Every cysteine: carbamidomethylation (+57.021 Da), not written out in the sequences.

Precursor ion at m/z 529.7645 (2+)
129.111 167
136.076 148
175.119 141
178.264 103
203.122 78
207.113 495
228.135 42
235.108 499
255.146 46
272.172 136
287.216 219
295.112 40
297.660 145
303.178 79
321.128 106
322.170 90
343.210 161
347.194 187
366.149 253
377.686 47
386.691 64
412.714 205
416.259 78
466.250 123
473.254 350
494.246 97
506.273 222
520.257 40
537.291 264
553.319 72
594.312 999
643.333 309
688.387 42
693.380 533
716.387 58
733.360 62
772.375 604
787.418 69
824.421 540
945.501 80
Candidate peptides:
1) AYMVGPHQR	0.99
Calculated mass: 1057.5127 Da
Mass error: +1.6 ppm
Cleavages seen: 7 of 8
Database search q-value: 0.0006
Protein match: Methyltransferase protein (RHE_CH02423, Q2K7I5)
Residues: 218-226
Neutral mass: 1057.514 Da
Labelled peaks: 175.119 y1, 303.178 y2, 537.291 y4, 594.312 y5, 297.660 y5^2, 693.380 y6, 347.194 y6^2, 824.421 y7, 412.714 y7^2, 494.246 y8^2, 235.108 b2, 366.149 b3, 207.113 a2, 295.112 internal-YM, 136.076 imm(Y)

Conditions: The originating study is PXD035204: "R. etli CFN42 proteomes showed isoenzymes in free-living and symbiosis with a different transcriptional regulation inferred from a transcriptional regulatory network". organism=Rhizobium etli CFN 42. Comparative proteomics of Rhizobium etli CFN42 grown free-living for 6 h in ammonium-succinate minimal medium versus bacteroids isolated from Phaseolus vulgaris nodules at 18 days post-inoculation. Protein profiles were used to identify condition-specific isoenzymes and to infer transcriptional regulatory networks for each state. The sample: strain: CFN42; material: free-living cells; setting: free-living culture; time: 6 h growth; medium: minimal medium with ammonium chloride and succinate. Enzyme: trypsin. These are HCD spectra acquired on LTQ.